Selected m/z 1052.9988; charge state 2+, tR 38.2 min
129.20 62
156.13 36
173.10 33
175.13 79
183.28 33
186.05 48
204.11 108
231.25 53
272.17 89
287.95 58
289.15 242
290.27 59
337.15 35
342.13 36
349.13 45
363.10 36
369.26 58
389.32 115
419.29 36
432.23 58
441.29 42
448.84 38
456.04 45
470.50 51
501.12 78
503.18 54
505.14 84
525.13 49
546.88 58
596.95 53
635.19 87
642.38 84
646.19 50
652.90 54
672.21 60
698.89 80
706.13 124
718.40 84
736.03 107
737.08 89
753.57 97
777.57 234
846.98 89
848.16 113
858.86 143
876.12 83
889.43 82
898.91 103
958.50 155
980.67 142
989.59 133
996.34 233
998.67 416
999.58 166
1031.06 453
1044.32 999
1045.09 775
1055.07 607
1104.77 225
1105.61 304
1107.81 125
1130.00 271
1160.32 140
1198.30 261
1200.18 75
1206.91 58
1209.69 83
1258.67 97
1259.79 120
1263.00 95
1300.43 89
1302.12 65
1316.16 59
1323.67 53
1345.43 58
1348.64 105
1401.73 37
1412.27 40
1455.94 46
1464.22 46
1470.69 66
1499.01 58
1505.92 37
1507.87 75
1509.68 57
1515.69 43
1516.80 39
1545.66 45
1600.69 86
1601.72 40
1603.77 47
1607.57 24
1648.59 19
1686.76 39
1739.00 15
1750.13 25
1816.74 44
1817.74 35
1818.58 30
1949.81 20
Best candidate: RSTSTLYSQFQTAESENR
How sure: strong
Modifications: none | Chemical formula: C87H137N27O34 | Monoisotopic mass: 2103.9821 Da | Error: +0.4 ppm | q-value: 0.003 | From protein: Myotubularin-related protein 5 (Sbf1, Q6ZPE2) | Residues: 1745-1762 | Protein's organism: Mus musculus | Neutral mass: 2103.983 Da
Peak identities: 175.13 y(1); 289.15 y(2); 505.14 y(4); 1209.69 y(10); 432.23 b(4); 646.19 b(6); 1600.69 b(14); 1816.74 b(16); 272.17 y(2)-NH3; 129.20 a(1); 1044.32 parent-H2O^2; 1601.72 b(14) 13C; 1817.74 b(16) 13C

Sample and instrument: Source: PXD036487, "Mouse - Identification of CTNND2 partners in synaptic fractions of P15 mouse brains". Sampled organism(s): Mus musculus. The sample: strain: Swiss; material: brain synaptic membrane fraction; time: postnatal day 15. Enzyme used for proteolysis: trypsin. Precursors were fragmented using HCD; instrument: Orbitrap Fusion. MS2 resolution: low (0.5 m/z tolerance).